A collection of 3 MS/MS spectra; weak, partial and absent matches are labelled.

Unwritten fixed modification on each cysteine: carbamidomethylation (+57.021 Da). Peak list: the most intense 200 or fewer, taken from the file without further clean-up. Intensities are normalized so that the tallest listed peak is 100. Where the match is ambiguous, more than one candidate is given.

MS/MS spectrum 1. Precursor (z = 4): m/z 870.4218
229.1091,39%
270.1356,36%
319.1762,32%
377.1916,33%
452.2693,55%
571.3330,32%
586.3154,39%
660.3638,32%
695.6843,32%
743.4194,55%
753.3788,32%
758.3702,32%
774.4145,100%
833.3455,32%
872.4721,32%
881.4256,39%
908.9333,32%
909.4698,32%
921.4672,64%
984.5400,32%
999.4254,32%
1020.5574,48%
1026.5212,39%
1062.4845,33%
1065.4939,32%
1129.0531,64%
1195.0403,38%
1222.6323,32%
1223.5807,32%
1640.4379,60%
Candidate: [Dimethyl]-SLEANNGHDGTWIAHPGLADTAMAVFNDILGSR
Estimated probability: 40%
Neutral mass: 3477.658 Da
Assigned peaks: 319.1762 y(3), 660.3638 y(6), 774.4145 y(7), 921.4672 y(8), 1020.5574 y(9), 1129.0531 b(22)++, 1222.6323 y(11)

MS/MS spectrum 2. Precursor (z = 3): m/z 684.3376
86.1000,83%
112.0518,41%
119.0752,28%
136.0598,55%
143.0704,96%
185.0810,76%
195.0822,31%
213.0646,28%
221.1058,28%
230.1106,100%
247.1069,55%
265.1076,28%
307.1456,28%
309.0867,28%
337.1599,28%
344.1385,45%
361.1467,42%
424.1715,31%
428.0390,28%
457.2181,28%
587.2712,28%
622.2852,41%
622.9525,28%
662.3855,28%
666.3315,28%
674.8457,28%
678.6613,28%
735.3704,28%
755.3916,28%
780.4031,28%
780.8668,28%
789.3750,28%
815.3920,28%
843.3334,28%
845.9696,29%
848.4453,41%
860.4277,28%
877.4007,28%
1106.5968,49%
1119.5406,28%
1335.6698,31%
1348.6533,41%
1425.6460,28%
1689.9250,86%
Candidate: TQTQLQQQHLENQINNN
Estimated probability: 80%
Neutral mass: 2049.991 Da
Assigned peaks: 230.1106 b(2), 247.1069 y(2), 361.1467 y(3), 678.6613 precursor-NH3+++, 780.8668 b(13)-NH3++, 789.3750 b(13)++, 1335.6698 b(11)

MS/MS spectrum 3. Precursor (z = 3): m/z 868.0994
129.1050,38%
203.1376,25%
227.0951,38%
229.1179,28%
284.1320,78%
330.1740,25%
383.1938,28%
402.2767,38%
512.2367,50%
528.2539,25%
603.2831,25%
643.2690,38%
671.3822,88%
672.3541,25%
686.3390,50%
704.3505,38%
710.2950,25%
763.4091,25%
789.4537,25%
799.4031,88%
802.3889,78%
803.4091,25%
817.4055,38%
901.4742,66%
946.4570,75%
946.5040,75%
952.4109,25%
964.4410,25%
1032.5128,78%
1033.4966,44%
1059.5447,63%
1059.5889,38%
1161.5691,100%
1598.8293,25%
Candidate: [Dimethyl]-TTDVTGTIELPEGVEMVMPGDNIK[Dimethyl]
Estimated probability: 40%
Neutral mass: 2601.276 Da
Assigned peaks: 203.1376 a(2), 383.1938 internal PEGV, 402.2767 y(3), 512.2367 internal PEGVE, 671.3822 y(6), 686.3390 b(7)-H2O, 704.3505 b(7), 799.4031 b(8)-H2O, 901.4742 y(8), 946.4570 b(9), 1032.5128 y(9), 1059.5447 b(10), 1161.5691 y(10)

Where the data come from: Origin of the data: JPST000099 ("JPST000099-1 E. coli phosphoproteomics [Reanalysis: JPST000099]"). The sample under study is from Escherichia coli. Digestion was done with trypsin. The mass spectrometer used for acquisition was TripleTOF 5600.